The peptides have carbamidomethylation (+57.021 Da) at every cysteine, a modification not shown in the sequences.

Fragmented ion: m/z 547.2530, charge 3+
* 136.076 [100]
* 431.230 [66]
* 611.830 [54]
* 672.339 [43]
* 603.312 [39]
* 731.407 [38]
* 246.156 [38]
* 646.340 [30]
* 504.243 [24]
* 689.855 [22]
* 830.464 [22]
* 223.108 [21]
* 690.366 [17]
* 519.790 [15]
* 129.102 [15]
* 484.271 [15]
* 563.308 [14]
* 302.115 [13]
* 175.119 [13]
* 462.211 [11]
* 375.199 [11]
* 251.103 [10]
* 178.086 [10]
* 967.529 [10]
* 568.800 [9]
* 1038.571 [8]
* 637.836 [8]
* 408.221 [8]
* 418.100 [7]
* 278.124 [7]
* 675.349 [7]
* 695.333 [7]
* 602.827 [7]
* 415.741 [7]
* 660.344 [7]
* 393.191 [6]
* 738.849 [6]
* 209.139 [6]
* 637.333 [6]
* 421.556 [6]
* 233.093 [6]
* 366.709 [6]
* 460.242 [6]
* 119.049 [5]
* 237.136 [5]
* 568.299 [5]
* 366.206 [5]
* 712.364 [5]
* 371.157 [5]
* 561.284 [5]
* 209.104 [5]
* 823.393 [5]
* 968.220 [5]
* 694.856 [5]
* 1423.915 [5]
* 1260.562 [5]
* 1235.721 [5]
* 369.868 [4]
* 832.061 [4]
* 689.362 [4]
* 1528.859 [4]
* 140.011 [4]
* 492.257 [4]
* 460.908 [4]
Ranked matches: {"YSS[Phospho]PSAHVKVEEAR": "almost certain, 99%"}
Calculated mass: 1638.7403 Da; Intensity explained: 64%; Order not shown by the fragments: none
Peak labels:
* 136.076 [100] (immonium Y)
* 431.230 [66] (unassigned)
* 611.830 [54] (y11(2+))
* 672.339 [43] (unassigned)
* 603.312 [39] (y5)
* 731.407 [38] (y6)
* 246.156 [38] (y2)
* 646.340 [30] (y12-H3PO4(2+))
* 504.243 [24] (y4)
* 689.855 [22] (y13-H3PO4(2+))
* 830.464 [22] (y7)
* 223.108 [21] (a2)
* 690.366 [17] (unassigned)
* 519.790 [15] (y9(2+))
* 129.102 [15] (unassigned)
* 484.271 [15] (y8(2+))
* 563.308 [14] (y10(2+))
* 302.115 [13] (unassigned)
* 175.119 [13] (y1)
* 462.211 [11] (unassigned)
* 375.199 [11] (y3)
* 251.103 [10] (b2)
* 178.086 [10] (unassigned)
* 967.529 [10] (y8)
* 568.800 [9] (unassigned)
* 1038.571 [8] (y9)
* 637.836 [8] (unassigned)
* 408.221 [8] (y11(3+))
* 418.100 [7] (b3)
* 278.124 [7] (unassigned)
* 675.349 [7] (unassigned)
* 695.333 [7] (y12(2+))
* 602.827 [7] (y11-H2O(2+))
* 415.741 [7] (y7(2+))
* 660.344 [7] (unassigned)
* 393.191 [6] (internal-PSAH)
* 738.849 [6] (y13(2+))
* 209.139 [6] (internal-HV-CO)
* 637.333 [6] (unassigned)
* 421.556 [6] (unassigned)
* 233.093 [6] (b2-H2O)
* 366.709 [6] (unassigned)
* 460.242 [6] (unassigned)
* 119.049 [5] (unassigned)
* 237.136 [5] (internal-HV)
* 568.299 [5] (unassigned)
* 366.206 [5] (y6(2+))
* 712.364 [5] (unassigned)
* 371.157 [5] (unassigned)
* 561.284 [5] (unassigned)
* 209.104 [5] (internal-AH)
* 823.393 [5] (unassigned)
* 968.220 [5] (unassigned)
* 694.856 [5] (unassigned)
* 1423.915 [5] (unassigned)
* 1260.562 [5] (unassigned)
* 1235.721 [5] (unassigned)
* 369.868 [4] (unassigned)
* 832.061 [4] (unassigned)
* 689.362 [4] (unassigned)
* 1528.859 [4] (unassigned)
* 140.011 [4] (unassigned)
* 492.257 [4] (internal-PSAHV)
* 460.908 [4] (unassigned)

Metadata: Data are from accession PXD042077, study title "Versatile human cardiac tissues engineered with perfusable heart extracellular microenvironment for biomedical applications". Taxon: Sus scrofa domesticus. Sample conditions: material: decellularized heart extracellular matrix hydrogel. Enzymatic digestion was performed using trypsin. Instrument used: Q Exactive HF. Fragmentation used: HCD.